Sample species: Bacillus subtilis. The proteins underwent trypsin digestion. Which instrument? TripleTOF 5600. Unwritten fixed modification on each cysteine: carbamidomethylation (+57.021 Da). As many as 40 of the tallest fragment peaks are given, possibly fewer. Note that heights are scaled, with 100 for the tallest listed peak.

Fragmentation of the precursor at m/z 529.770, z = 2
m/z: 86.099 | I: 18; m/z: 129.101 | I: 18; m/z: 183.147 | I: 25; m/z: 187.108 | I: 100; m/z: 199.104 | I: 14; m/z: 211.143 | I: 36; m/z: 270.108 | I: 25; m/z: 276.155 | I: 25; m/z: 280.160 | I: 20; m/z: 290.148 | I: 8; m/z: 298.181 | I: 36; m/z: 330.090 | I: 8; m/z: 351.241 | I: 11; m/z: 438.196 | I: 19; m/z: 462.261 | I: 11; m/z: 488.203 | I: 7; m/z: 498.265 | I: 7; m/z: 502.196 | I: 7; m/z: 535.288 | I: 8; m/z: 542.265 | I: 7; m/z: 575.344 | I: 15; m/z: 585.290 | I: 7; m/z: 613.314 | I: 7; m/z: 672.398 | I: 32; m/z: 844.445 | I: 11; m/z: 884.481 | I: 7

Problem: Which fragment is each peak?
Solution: 276.155 y2, 462.261 y4, 575.344 y5, 672.398 y6, 844.445 y8, 187.108 a2, 270.108 int(GDP), 298.181 int(PIS), 86.099 imm L/I

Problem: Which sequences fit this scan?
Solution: DVGDPISVEK, firm

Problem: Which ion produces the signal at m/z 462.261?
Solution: mz=462.261; ion=y4; description=the last 4 residues (SVEK), charge 1+

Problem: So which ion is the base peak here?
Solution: m/z 187.108 is due to a2, that is, the first 2 residues (DV), charge 1+, minus CO.

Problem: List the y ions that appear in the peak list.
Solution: y2, y4, y5, y6 and y8.

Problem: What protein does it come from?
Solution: Iron(3+)-hydroxamate-binding protein YxeB (yxeB, P54941), residues 97 to 106.